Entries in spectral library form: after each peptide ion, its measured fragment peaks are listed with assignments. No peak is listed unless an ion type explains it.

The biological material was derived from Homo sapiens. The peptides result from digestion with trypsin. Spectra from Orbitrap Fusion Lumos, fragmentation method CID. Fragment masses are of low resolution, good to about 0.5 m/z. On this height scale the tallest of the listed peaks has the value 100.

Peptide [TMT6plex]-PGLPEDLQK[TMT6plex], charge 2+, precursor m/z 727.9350
356.3 2 [a(2)]
376.3 11 [y(1)]
384.3 21 [b(2)]
469.4 31 [a(3)]
497.4 57 [b(3)]
504.4 6 [y(2)]
617.5 61 [y(3)]
618.5 2 [y(3) iso1]
719.2 9 [p-H2O^2+]
732.5 4 [y(4)]
838.6 58 [b(6)]
839.6 2 [b(6) iso1]
861.6 3 [y(5)]
940.6 1 [y(6)-H2O]
951.6 5 [b(7)]
958.7 100 [y(6)]
1071.7 5 [y(7)]
1079.7 9 [b(8)]
1128.8 5 [y(8)]
Estimated confidence: 99%

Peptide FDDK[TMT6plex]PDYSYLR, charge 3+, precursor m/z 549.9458
263.1 5 [b(2)]
368.3 33 [b(4)^2+]
378.1 6 [b(3)]
457.3 100 [y(7)^2+]
538.3 11 [y(4)]
636.1 7 [y(8)^2+]
693.5 12 [y(9)^2+]
701.4 9 [y(5)]
735.5 45 [b(4)]
736.5 4 [b(4) iso1]
816.4 5 [y(6)]
913.5 36 [y(7)]
Estimated confidence: 99%

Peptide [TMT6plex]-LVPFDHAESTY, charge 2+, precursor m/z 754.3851
343.2 5 [b(1)]
442.4 18 [b(2)]
469.8 23 [b(6)^2+]
505.3 30 [b(7)^2+]
569.9 100 [b(8)^2+]
613.4 35 [b(9)^2+]
663.9 13 [b(10)^2+]
686.5 6 [b(4)]
707.3 7 [y(6)]
745.5 16 [p-H2O^2+]
801.5 23 [b(5)]
938.6 12 [b(6)]
1009.6 10 [b(7)]
1066.5 16 [y(9)]
Estimated confidence: 99%